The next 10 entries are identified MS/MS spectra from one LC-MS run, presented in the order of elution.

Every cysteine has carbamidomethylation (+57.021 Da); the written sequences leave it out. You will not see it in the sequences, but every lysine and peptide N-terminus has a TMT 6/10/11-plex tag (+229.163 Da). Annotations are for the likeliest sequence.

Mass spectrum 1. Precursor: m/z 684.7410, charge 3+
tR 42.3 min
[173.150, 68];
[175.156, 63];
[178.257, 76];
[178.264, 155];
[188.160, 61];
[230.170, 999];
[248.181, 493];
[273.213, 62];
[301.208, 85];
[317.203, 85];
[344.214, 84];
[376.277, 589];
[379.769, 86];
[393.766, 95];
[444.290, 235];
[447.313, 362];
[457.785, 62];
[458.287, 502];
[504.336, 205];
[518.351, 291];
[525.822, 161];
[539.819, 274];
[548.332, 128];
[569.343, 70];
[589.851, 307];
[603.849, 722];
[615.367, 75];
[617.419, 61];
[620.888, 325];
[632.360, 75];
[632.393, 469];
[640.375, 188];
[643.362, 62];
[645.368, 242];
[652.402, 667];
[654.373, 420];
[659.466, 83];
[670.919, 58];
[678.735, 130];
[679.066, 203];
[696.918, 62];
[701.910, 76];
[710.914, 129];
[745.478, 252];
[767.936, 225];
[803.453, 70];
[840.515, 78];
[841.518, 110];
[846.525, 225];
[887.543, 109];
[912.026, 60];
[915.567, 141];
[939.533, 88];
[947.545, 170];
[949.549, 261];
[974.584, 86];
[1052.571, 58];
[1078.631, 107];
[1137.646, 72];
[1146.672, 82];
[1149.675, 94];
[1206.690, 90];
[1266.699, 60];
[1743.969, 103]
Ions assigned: 230.170 (cleaved tag), 273.213 (a1), 301.208 (b1), 376.277 (y1), 393.766 (b3^2+), 447.313 (y2), 458.287 (b4^2+), 518.351 (y3), 539.819 (b5^2+), 603.849 (b6^2+), 615.367 (y4-NH3), 632.393 (y4), 645.368 (b7-H2O^2+), 654.373 (b7^2+), 678.735 (p-H2O^3+), 679.066 (p-NH3^3+), 701.910 (b8-H2O^2+), 710.914 (b8^2+), 745.478 (y5), 767.936 (b9^2+), 803.453 (b10^2+), 846.525 (y6), 915.567 (b4), 974.584 (y7), 1078.631 (b5), 1137.646 (y8), 1206.690 (b6), 1266.699 (y9)
Best match: AKQEYQTLNAAK
Est. probability: 99%
Runners-up: none
Share of listed intensity explained: 58%
Backbone bonds with an ion: 10 of 11
Taxon: Cricetulus griseus
Precursor neutral mass: 2051.201 Da

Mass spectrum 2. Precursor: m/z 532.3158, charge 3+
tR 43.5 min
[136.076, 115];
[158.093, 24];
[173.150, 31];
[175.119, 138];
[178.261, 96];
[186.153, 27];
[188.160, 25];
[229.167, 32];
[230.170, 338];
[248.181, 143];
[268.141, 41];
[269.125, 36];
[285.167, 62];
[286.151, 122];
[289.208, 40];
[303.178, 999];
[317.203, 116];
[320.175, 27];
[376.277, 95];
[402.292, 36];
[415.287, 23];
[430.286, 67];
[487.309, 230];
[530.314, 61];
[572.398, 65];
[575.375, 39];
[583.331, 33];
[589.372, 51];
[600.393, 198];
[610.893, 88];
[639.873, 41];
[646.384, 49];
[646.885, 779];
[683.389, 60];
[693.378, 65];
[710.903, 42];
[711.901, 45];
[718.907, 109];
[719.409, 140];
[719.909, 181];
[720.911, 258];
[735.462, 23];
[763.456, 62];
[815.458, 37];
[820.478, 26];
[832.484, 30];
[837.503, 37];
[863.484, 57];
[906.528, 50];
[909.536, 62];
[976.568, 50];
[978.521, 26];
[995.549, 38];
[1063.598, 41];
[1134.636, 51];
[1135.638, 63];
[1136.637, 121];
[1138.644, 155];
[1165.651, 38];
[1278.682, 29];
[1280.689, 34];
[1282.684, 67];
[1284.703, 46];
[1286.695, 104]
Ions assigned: 136.076 (immonium Y), 158.093 (y1-NH3), 175.119 (y1), 230.170 (cleaved tag), 285.167 (y2-H2O), 286.151 (y2-NH3), 289.208 (a1), 303.178 (y2), 317.203 (b1), 402.292 (a2), 415.287 (internal GK), 430.286 (b2), 487.309 (b3), 530.314 (internal GKD), 572.398 (a4), 583.331 (y8^2+), 589.372 (b7^2+), 600.393 (b4), 639.873 (y9^2+), 646.885 (b8^2+), 693.378 (internal YGKD), 735.462 (a5), 763.456 (b5), 815.458 (y5-NH3), 820.478 (b6), 832.484 (y5), 978.521 (y6-NH3), 995.549 (y6), 1165.651 (y8)
Best match: SLGLYGKDQR
Est. probability: 99%
Runners-up: none
Share of listed intensity explained: 61%
Backbone bonds with an ion: 9 of 9
Precursor neutral mass: 1593.926 Da

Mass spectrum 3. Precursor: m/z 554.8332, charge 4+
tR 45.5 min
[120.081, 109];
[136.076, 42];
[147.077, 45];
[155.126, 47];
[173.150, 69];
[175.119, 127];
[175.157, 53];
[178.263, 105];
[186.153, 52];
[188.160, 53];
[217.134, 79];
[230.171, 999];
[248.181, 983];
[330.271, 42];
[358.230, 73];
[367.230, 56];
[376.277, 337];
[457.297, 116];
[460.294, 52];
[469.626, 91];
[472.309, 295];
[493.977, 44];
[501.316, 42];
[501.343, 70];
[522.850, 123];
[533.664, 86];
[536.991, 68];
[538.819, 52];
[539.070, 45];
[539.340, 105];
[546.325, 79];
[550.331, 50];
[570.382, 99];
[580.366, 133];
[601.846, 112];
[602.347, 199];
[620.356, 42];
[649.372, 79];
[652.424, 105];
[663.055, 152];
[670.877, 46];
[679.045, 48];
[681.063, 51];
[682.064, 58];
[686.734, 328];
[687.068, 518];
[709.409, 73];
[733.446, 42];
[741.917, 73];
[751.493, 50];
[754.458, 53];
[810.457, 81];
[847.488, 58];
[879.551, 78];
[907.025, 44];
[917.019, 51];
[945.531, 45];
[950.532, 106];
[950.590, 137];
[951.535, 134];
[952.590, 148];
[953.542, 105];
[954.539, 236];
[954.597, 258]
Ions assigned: 120.081 (immonium F), 230.171 (cleaved tag), 376.277 (y1), 469.626 (b6^3+), 546.325 (b8^3+), 550.331 (p-H2O^4+), 580.366 (y3), 709.409 (y4), 741.917 (y9^2+), 754.458 (b7^2+), 810.457 (y5), 847.488 (b9^2+)
Best match: FKGKEETEGFK
Est. probability: 90%
Runners-up: none
Share of listed intensity explained: 26%
Backbone bonds with an ion: 6 of 10
Precursor neutral mass: 2215.304 Da

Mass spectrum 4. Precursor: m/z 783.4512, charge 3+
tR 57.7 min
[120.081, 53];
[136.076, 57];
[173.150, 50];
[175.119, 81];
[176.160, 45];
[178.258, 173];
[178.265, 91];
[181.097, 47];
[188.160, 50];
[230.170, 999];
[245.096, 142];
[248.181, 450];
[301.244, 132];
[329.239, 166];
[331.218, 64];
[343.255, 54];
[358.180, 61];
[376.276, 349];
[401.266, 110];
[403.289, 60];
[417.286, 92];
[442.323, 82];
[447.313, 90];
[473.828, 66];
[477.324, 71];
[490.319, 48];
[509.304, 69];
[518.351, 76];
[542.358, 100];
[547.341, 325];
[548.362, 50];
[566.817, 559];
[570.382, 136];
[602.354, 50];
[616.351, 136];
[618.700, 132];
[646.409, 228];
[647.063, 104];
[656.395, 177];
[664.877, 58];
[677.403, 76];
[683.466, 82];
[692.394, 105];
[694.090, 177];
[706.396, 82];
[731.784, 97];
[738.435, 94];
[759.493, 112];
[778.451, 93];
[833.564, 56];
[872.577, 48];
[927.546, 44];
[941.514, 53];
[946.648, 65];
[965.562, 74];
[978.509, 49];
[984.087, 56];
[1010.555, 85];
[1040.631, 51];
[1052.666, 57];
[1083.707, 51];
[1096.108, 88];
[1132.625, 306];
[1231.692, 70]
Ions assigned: 136.076 (immonium Y), 230.170 (cleaved tag), 301.244 (a1), 329.239 (b1), 376.276 (y1), 442.323 (b2), 447.313 (y2), 518.351 (y3), 570.382 (b3), 683.466 (b4), 692.394 (b10^2+), 738.435 (y5), 965.562 (y7), 1010.555 (y16^2+)
Best match: VLQIVTNRDDVQGYAAK
Est. probability: 98%
Runners-up: none
Share of listed intensity explained: 32%
Backbone bonds with an ion: 9 of 16
Precursor neutral mass: 2347.332 Da
Further peaks fit a co-eluting peptide: VKDTDDVPM[+15.9949]ILVGNK/3 at m/z 783.12, with 490.319 (y2), 547.341 (y3), 646.409 (y4), 759.493 (y5), 872.577 (y6), 1132.625 (b6), 1231.692 (b7)

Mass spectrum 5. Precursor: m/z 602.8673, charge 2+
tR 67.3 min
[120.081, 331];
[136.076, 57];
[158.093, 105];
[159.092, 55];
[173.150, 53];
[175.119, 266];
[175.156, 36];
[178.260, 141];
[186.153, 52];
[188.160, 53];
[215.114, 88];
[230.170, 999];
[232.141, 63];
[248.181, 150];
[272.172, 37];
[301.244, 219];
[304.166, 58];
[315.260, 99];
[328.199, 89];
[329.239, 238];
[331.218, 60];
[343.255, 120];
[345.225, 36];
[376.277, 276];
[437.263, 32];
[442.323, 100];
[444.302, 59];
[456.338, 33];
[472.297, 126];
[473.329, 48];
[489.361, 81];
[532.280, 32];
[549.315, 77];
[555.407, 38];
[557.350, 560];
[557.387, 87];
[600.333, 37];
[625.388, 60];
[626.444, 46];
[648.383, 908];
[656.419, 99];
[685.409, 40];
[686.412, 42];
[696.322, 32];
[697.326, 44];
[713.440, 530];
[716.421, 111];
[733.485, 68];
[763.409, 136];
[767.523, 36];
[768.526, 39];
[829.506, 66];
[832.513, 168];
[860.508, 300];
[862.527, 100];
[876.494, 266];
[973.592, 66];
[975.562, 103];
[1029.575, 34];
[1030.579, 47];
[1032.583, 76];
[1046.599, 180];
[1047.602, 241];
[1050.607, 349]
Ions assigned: 120.081 (immonium F), 158.093 (y1-NH3), 175.119 (y1), 215.114 (y2-NH3), 230.170 (cleaved tag), 232.141 (y2), 301.244 (a1), 304.166 (internal VGF), 328.199 (y3-NH3), 329.239 (b1), 345.225 (y3), 442.323 (b2), 549.315 (y5), 557.350 (b3), 648.383 (y6), 656.419 (b4), 713.440 (b5), 763.409 (y7), 832.513 (a6), 860.508 (b6), 876.494 (y8), 973.592 (b7)
Best match: VLDVGFLGR
Est. probability: 99%
Runners-up: none
Share of listed intensity explained: 62%
Backbone bonds with an ion: 8 of 8
Precursor neutral mass: 1203.720 Da

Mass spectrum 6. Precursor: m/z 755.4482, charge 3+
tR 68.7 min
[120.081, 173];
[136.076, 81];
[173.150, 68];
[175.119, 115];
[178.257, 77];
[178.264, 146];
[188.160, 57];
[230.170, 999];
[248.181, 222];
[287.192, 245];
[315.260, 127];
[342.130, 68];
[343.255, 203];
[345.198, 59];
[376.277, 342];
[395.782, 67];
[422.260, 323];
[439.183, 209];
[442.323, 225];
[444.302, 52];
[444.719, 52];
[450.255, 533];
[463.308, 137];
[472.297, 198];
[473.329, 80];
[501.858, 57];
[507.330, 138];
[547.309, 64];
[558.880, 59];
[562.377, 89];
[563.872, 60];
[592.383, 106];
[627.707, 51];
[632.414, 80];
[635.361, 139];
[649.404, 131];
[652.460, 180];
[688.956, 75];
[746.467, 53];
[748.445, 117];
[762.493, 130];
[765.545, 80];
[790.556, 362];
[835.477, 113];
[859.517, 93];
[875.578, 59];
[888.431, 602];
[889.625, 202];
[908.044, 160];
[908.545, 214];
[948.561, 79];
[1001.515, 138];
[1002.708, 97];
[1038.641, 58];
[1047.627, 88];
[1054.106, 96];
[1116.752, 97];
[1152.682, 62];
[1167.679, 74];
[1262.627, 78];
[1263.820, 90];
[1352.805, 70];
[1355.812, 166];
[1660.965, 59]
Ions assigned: 120.081 (immonium F), 136.076 (immonium Y), 230.170 (cleaved tag), 287.192 (b1), 342.130 (internal PED), 376.277 (y1), 395.782 (y3^2+), 422.260 (a2), 439.183 (internal PPED), 450.255 (b2), 501.858 (y5^2+), 547.309 (b3), 558.880 (y6^2+), 632.414 (y7^2+), 688.956 (y8^2+), 746.467 (y9^2+), 790.556 (y3), 859.517 (y11^2+), 888.431 (b6), 889.625 (y4), 908.044 (y12^2+), 908.545 (y12^2+ isotope), 1001.515 (b7), 1002.708 (y5), 1116.752 (y6), 1262.627 (b9), 1263.820 (y7)
Best match: GYPPEDIFNLVGKK
Est. probability: 99%
Runners-up: none
Share of listed intensity explained: 58%
Backbone bonds with an ion: 11 of 13
Precursor neutral mass: 2263.323 Da

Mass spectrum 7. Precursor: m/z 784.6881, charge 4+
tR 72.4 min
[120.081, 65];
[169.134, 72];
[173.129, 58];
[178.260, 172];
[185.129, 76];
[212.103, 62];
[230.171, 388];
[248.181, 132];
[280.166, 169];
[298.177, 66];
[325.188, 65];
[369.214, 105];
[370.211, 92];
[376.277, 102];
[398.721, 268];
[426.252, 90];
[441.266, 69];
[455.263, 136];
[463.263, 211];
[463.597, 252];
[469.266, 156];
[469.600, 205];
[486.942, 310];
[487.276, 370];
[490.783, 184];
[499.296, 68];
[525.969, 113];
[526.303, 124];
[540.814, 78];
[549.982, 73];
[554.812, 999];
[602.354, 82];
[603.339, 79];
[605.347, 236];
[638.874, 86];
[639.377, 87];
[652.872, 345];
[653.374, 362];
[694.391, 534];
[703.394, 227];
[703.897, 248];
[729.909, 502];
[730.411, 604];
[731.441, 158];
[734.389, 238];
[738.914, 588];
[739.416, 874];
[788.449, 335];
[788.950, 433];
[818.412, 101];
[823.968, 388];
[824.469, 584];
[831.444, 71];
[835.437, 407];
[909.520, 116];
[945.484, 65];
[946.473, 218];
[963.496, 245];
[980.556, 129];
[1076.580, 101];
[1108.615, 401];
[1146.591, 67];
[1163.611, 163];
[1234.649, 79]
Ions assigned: 185.129 (internal IA), 230.171 (cleaved tag), 280.166 (internal PVT-H2O), 298.177 (internal PVT), 325.188 (internal QPV), 369.214 (internal PVTA), 370.211 (b4^2+), 398.721 (b5^2+), 455.263 (b6^2+), 490.783 (b7^2+), 554.812 (b8^2+), 602.354 (b3), 603.339 (b9^2+), 605.347 (y3), 652.872 (b10^2+), 653.374 (b10^2+ isotope), 694.391 (b11-H2O^2+), 703.394 (b11^2+), 703.897 (b11^2+ isotope), 729.909 (b12-H2O^2+), 730.411 (b12-H2O^2+ isotope), 734.389 (y4), 738.914 (b12^2+), 739.416 (b4), 788.449 (b13^2+), 788.950 (b13^2+ isotope), 818.412 (y5-NH3), 823.968 (b14^2+), 824.469 (b14^2+ isotope), 835.437 (y5), 909.520 (b6), 945.484 (y6-H2O), 946.473 (y6-NH3), 963.496 (y6), 980.556 (b7), 1076.580 (y7), 1108.615 (b8), 1146.591 (y8-NH3), 1163.611 (y8), 1234.649 (y9)
Best match: MQLHGIAQPVTAVALAAASLQTEKDN
Est. probability: 99%
Runners-up: none
Share of listed intensity explained: 78%
Backbone bonds with an ion: 19 of 25
Precursor neutral mass: 3134.723 Da

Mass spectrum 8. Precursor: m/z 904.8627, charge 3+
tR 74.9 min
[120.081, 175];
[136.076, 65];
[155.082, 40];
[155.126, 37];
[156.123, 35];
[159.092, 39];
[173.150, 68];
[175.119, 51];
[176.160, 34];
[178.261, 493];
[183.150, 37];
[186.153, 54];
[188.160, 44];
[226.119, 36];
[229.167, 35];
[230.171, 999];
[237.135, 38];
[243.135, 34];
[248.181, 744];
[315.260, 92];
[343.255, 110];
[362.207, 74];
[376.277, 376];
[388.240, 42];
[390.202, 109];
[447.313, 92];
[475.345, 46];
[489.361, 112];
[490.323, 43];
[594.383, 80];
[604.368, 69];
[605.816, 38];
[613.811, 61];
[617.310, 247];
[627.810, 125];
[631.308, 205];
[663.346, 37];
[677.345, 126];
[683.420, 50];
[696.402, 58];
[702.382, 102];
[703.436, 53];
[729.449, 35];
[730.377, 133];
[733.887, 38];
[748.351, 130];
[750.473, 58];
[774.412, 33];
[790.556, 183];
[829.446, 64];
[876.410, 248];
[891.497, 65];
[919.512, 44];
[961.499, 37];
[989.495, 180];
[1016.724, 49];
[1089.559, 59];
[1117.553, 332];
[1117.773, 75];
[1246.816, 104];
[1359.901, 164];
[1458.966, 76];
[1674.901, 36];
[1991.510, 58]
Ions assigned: 230.171 (cleaved tag), 376.277 (y1), 388.240 (b2), 617.310 (b4), 627.810 (b9^2+), 677.345 (b10^2+), 733.887 (b11^2+), 748.351 (b5), 790.556 (y3), 876.410 (b6), 961.499 (a7), 989.495 (b7), 1016.724 (y5), 1089.559 (a8), 1117.553 (b8), 1117.773 (y6), 1246.816 (y7), 1359.901 (y8), 1458.966 (y9)
Best match: GTNDMQLQHVIETLIGKK
Est. probability: 99%
Runners-up: none
Share of listed intensity explained: 47%
Backbone bonds with an ion: 13 of 17
Taxon: Cricetulus griseus
Precursor neutral mass: 2711.566 Da

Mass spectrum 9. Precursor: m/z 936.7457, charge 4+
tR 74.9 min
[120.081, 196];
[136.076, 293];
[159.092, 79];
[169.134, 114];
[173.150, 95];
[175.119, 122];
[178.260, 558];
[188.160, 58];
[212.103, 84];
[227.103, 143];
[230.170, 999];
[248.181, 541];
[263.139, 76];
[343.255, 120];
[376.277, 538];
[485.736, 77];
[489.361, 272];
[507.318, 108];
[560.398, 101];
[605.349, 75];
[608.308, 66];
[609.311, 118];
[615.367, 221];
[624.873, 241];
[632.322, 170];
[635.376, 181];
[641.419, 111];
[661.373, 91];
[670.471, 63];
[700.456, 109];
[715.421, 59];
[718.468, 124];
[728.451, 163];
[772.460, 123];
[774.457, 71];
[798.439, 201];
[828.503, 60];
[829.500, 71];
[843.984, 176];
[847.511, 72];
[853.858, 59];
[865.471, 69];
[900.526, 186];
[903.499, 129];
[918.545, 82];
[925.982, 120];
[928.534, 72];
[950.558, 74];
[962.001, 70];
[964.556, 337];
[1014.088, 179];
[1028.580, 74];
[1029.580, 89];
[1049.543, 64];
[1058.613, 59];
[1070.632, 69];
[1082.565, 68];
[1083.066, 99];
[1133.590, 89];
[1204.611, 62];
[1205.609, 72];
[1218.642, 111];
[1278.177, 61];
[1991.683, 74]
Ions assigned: 120.081 (immonium F), 136.076 (immonium Y), 159.092 (immonium W), 230.170 (cleaved tag), 376.277 (y1), 507.318 (y2), 635.376 (y3), 661.373 (b5), 774.457 (b6), 798.439 (y4), 903.499 (b7), 925.982 (b13^2+), 1049.543 (y6), 1082.565 (b16^2+), 1083.066 (b16^2+ isotope), 1204.611 (b9), 1205.609 (b9 isotope)
Best match: SSSGLLEWDSKSDALETLGFLNHYQMK
Est. probability: 90%
Runners-up: none
Share of listed intensity explained: 35%
Backbone bonds with an ion: 11 of 26
Precursor neutral mass: 3742.954 Da

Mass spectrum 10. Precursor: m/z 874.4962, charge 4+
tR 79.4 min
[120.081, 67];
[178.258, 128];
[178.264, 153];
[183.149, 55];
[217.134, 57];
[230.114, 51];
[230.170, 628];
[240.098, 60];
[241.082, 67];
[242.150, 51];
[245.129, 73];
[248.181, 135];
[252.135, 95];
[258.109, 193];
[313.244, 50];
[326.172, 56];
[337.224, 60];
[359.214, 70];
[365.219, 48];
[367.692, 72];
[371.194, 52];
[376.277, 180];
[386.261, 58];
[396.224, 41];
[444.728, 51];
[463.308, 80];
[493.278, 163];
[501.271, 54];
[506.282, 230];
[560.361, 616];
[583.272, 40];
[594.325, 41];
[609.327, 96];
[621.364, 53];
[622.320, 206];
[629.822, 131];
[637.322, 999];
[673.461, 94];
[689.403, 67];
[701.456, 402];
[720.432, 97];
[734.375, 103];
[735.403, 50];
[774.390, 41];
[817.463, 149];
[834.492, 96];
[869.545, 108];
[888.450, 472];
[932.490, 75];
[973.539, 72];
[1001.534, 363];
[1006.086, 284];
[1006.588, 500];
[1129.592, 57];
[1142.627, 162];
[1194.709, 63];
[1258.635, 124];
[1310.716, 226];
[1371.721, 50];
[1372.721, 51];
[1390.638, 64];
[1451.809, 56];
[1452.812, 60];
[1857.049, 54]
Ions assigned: 120.081 (immonium F), 217.134 (internal PF-CO), 230.114 (internal QE-CO), 230.170 (cleaved tag), 240.098 (internal QE-H2O), 242.150 (internal LQ), 245.129 (internal PF), 252.135 (internal PPG), 258.109 (internal QE), 326.172 (internal PID), 359.214 (b1), 365.219 (internal PPGL), 371.194 (internal LQE), 376.277 (y1), 396.224 (internal PGLQ), 463.308 (y2), 493.278 (internal PPGLQ), 506.282 (b2), 560.361 (y3), 583.272 (internal PIDQE), 609.327 (a3), 622.320 (internal PPGLQE), 637.322 (b3), 689.403 (y4), 701.456 (internal PFVK), 734.375 (b4), 817.463 (y5), 834.492 (y11^2+), 869.545 (internal PFVKPA), 888.450 (b6), 932.490 (y6), 973.539 (a7), 1001.534 (b7), 1006.086 (y14^2+), 1006.588 (y14^2+ isotope), 1129.592 (b8), 1142.627 (y8), 1258.635 (b9), 1310.716 (y10), 1371.721 (b10), 1372.721 (b10 isotope)
Best match: EFMPPGLQELIPFVKPAPIDQEPSK
Est. probability: 99%
Runners-up: none
Share of listed intensity explained: 82%
Backbone bonds with an ion: 19 of 24
Taxon: Cricetulus griseus
Precursor neutral mass: 3493.956 Da

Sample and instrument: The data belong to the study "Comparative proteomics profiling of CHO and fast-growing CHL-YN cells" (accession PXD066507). Origin (species): Cricetulus griseus. Sample details: tmt channels: CHO-K1-IgG cells, CHL-YN-IgG cells, lung tissue (triplicates); fraction: 24. Protein digestion was performed with trypsin. Instrument: Orbitrap Fusion Lumos; fragmentation: HCD.